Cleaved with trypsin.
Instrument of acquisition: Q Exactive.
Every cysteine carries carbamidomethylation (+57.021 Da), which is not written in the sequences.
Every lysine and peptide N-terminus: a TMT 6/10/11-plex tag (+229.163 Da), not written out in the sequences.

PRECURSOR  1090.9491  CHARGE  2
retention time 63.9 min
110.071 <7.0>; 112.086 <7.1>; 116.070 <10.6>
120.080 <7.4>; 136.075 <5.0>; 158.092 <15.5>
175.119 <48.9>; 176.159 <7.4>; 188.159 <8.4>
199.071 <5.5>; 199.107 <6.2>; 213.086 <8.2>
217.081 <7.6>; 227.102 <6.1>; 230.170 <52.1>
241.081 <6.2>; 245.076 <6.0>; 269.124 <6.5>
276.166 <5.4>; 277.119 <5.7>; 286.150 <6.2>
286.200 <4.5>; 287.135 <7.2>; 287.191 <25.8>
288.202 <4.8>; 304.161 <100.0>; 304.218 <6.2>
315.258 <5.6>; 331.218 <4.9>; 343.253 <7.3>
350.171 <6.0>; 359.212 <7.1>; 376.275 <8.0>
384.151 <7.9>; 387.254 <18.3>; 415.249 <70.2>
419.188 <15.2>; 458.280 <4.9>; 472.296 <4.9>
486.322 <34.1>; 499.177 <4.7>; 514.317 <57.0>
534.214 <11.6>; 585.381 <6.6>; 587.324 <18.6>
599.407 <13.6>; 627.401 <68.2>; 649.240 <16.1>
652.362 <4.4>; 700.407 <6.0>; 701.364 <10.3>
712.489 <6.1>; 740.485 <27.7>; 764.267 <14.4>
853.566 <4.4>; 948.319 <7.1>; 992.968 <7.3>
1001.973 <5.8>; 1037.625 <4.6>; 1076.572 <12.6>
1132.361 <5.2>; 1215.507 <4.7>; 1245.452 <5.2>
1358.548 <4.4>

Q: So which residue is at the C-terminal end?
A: R, that is, arginine.

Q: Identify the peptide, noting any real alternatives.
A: GQVIIIS[Phospho]DS[Phospho]DDDDDER
Match confidence: 0.99
Close rivals: none

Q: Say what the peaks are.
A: y1 = 175.12, y2 = 304.16, y3 = 419.19, y4 = 534.21, y5 = 649.24, y6 = 764.27, b1 = 287.19, b2 = 415.25, b3 = 514.32, b4 = 627.40, b5 = 740.49, b6 = 853.57, y1-NH3 = 158.09, y2-H2O = 286.15, y2-NH3 = 287.14, y8-H3PO4 = 948.32, b8-H3PO4 = 1037.63, a2 = 387.25, a3 = 486.32, a4 = 599.41, a5 = 712.49, int DE-CO = 217.08, int DE = 245.08, imm R-NH3 = 112.09, cleaved tag = 230.17